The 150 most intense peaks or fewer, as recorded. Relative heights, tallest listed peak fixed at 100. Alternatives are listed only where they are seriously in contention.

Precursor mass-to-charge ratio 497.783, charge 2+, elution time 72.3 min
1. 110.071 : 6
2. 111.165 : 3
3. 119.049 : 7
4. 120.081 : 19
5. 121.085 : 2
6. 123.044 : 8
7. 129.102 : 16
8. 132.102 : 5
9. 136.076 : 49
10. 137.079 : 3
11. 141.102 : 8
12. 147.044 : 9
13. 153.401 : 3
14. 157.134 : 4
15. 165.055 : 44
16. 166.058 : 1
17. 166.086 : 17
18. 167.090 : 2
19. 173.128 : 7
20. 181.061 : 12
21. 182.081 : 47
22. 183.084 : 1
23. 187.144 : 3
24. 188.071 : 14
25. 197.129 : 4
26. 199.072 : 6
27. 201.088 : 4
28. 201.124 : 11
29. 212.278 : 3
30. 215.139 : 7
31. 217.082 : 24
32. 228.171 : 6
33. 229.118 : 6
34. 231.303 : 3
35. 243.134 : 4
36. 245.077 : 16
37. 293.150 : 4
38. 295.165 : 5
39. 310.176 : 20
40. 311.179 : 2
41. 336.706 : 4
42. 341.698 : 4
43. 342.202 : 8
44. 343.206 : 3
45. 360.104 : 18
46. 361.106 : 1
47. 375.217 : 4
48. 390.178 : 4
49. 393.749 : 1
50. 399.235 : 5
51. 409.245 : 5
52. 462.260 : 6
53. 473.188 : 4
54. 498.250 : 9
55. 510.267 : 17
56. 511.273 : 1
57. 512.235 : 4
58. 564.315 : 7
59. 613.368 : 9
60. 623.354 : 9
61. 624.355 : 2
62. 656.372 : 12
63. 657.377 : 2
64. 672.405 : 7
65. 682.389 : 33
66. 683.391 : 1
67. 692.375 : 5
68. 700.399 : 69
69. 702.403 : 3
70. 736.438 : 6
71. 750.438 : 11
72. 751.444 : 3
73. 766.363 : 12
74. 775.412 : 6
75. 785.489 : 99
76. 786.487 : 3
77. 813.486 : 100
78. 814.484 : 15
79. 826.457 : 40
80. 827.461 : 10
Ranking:
1. LERLTSLY (confidence 98%)
Explained intensity: 47%
Bond coverage: 5 of 7
Source protein: DnaJ homolog subfamily B member 14 (DNAJB14, Q8TBM8)
Position in protein: 369-376
Protein's organism: Homo sapiens
Observed mass: 993.551 Da
Assignments: 136.076 is immonium Y, 137.079 is immonium Y isotope, 182.081 is y1, 183.084 is y1 isotope, 215.139 is a2, 243.134 is b2, 295.165 is y2, 341.698 is b6-H2O++, 399.235 is b3, 613.368 is b5, 672.405 is a6, 682.389 is b6-H2O, 683.391 is b6-H2O isotope, 700.399 is b6, 785.489 is a7, 786.487 is a7 isotope, 813.486 is b7, 814.484 is b7 isotope
Looks chimeric with: DEDLLVKY, 2+, precursor 497.76. Ions: 245.077 is b2, 310.176 is y2, 360.104 is b3, 409.245 is y3, 473.188 is b4, 750.438 is y6

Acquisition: Sampled organism(s): Homo sapiens. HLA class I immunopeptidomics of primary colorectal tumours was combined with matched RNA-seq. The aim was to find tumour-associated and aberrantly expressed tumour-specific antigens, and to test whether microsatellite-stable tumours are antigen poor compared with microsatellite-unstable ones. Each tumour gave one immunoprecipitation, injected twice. Experimental condition: material: primary tumor tissue (large intestine); clinical group: colorectal adenocarcinoma; extract: HLA class I peptides (W6/32 immunoprecipitation). These peptides were analyzed without prior protease digestion. Instrument: Orbitrap Ascend.